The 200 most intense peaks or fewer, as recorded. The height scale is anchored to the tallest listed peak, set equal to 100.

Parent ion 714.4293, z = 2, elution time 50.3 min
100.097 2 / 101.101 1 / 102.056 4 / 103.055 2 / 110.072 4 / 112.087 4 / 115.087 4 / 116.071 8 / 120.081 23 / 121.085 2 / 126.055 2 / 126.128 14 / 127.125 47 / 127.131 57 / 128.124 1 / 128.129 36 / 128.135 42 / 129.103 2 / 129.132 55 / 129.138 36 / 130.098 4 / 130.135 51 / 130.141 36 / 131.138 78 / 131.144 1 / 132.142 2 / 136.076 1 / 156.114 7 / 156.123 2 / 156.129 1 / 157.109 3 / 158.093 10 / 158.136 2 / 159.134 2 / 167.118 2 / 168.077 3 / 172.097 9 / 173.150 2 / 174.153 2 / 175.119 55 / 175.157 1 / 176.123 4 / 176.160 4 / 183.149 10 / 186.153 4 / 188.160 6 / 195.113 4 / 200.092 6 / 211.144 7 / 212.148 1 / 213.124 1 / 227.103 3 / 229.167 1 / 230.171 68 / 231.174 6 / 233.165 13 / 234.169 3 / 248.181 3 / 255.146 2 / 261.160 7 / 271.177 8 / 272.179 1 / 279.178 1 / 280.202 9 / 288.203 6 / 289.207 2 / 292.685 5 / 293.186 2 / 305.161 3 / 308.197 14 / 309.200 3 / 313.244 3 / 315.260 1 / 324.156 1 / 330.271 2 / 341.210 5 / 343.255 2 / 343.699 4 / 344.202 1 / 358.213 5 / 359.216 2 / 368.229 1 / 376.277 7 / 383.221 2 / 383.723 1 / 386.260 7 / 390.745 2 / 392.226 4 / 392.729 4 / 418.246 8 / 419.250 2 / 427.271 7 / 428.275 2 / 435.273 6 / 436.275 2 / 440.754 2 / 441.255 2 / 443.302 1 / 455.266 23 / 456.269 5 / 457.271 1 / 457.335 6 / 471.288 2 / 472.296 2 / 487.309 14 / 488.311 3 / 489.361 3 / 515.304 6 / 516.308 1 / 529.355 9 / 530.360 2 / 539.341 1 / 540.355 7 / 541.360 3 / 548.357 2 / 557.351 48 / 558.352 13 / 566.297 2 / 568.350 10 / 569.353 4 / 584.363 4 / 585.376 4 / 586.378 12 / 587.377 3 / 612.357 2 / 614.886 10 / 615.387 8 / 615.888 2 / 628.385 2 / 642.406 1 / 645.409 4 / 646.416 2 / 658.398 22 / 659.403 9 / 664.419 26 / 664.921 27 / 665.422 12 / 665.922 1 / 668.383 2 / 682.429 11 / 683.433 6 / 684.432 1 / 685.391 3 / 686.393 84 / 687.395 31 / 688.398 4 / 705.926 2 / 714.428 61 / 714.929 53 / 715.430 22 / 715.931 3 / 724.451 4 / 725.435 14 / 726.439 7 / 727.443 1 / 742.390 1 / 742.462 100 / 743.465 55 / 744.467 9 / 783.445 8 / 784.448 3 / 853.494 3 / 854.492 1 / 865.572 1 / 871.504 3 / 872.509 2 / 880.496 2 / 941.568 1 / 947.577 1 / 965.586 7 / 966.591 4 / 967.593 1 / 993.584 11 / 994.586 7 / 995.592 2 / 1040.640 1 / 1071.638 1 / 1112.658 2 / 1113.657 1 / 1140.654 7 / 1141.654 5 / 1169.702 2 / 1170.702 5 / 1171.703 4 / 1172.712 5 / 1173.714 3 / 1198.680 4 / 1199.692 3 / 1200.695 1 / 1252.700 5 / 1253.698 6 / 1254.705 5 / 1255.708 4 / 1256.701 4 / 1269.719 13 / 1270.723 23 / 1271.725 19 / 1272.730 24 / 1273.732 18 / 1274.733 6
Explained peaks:
175.119  y1
288.203  y2
435.273  y3
548.357  y4
645.409  y5
742.462  y6
871.504  y7
557.351  b2
686.393  b3
783.445  b4
392.226  b4^2+
880.496  b5
440.754  b5^2+
993.584  b6
1140.654  b7
157.109  y1-H2O
158.093  y1-NH3
271.177  y2-NH3
418.246  y3-NH3
628.385  y5-NH3
725.435  y6-NH3
853.494  y7-H2O
539.341  b2-H2O
668.383  b3-H2O
383.221  b4-H2O^2+
529.355  a2
658.398  a3
965.586  a6
1112.658  a7
714.428  precursor^2+
167.118  int PP-CO
183.149  int PI-CO
195.113  int PP
211.144  int PI
227.103  int EP
233.165  int IF-CO
261.160  int IF
308.197  int PPI
324.156  int EPP
358.213  int PIF
455.266  int PPIF
568.350  int PPIFI
102.056  imm E
112.087  imm R-NH3
120.081  imm F
230.171  whole tag
126.128  reporter ion
127.125  reporter ion
127.131  reporter ion
128.124  reporter ion
128.129  reporter ion
128.135  reporter ion
129.132  reporter ion
129.138  reporter ion
130.135  reporter ion
130.141  reporter ion
131.138  reporter ion
131.144  reporter ion
121.085  imm F M+1
132.142  reporter ion M+1
176.123  y1 M+1
212.148  int PI M+1
231.174  whole tag M+1
234.169  int IF-CO M+1
272.179  y2-NH3 M+1
289.207  y2 M+1
309.200  int PPI M+1
359.216  int PIF M+1
383.723  b4-H2O^2+ M+1
392.729  b4^2+ M+1
419.250  y3-NH3 M+1
436.275  y3 M+1
441.255  b5^2+ M+1
456.269  int PPIF M+1
457.271  int PPIF M+2
530.360  a2 M+1
558.352  b2 M+1
569.353  int PPIFI M+1
646.416  y5 M+1
659.403  a3 M+1
687.395  b3 M+1
688.398  b3 M+2
714.929  precursor^2+ M+1
715.430  precursor^2+ M+2
715.931  precursor^2+ M+3
726.439  y6-NH3 M+1
727.443  y6-NH3 M+2
743.465  y6 M+1
744.467  y6 M+2
784.448  b4 M+1
854.492  y7-H2O M+1
872.509  y7 M+1
966.591  a6 M+1
967.593  a6 M+2
994.586  b6 M+1
995.592  b6 M+2
1113.657  a7 M+1
1141.654  b7 M+1
Best match: (+229.16)-VK(+100.02)EPPIFIR (fairly high)
PTMs: a TMT 6/10/11-plex tag on the N-terminus and succinylation on K2 | Formula: C65[13C]4H111N14[15N]O17 | Monoisotopic mass: 1426.8387 Da | Explained intensity: 74% | Backbone bonds with an ion: 7 of 8 | Taxon: Mus musculus | Neutral mass: 1426.844 Da | Residues the ladder does not order: V1-K2

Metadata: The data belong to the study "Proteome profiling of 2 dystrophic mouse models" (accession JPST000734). The biological material was derived from Mus musculus. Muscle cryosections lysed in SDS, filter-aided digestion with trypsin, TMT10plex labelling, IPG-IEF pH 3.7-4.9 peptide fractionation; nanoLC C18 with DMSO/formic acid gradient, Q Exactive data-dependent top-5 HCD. Recorded for this sample: strain: C57BL/6 background; material: tibialis anterior muscle; health: mixed: healthy and Duchenne muscular dystrophy models; time: 80 weeks of age; multiplexed genotypes: wild type, mdx, mdx52 (3 mice each); fraction: IEF fraction 54. Digestion of the proteins employed trypsin. Note that the data were acquired on Q Exactive with HCD fragmentation.